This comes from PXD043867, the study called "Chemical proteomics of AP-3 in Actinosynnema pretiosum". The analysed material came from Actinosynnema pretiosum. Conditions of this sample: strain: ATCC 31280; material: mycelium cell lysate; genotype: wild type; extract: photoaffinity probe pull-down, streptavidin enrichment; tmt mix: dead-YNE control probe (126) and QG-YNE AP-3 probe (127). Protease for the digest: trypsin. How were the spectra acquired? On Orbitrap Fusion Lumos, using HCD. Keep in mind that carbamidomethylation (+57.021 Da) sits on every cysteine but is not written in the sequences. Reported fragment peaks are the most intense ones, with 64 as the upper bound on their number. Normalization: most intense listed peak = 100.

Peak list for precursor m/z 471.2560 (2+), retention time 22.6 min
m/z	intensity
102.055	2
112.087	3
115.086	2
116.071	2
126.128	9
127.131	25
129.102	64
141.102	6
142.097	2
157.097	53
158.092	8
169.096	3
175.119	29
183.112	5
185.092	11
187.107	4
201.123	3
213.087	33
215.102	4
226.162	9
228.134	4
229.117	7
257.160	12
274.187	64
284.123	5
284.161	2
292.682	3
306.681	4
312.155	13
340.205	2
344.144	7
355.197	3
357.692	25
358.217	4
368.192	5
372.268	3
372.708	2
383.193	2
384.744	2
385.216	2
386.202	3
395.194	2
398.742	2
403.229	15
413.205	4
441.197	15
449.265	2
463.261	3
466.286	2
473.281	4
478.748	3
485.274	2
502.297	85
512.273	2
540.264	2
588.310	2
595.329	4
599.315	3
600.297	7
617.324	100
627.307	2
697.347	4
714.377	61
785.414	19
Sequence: GVAPDVEVR
Match probability: 99%
Precursor error: -0.4 ppm; Measured neutral mass: 940.497 Da; Residues whose order the peaks leave open: G1-V2
Ion assignments: 102.055 imm E; 112.087 imm R-NH3; 129.102 a2; 141.102 internal-AP-CO; 157.097 b2; 158.092 y1-NH3; 169.096 internal-AP; 175.119 y1; 185.092 internal-PD-CO; 187.107 internal-DV-CO; 201.123 internal-VE-CO; 213.087 internal-PD; 215.102 internal-DV; 228.134 b3; 229.117 internal-VE; 257.160 y2-NH3; 274.187 y2; 284.123 internal-APD; 312.155 internal-PDV; 344.144 internal-DVE; 357.692 y6²⁺; 383.193 internal-VAPD; 385.216 y3-H2O; 386.202 y3-NH3; 403.229 y3; 441.197 internal-PDVE; 485.274 y4-NH3; 502.297 y4; 540.264 internal-PDVEV; 599.315 y5-H2O; 600.297 y5-NH3; 617.324 y5; 697.347 y6-NH3; 714.377 y6; 785.414 y7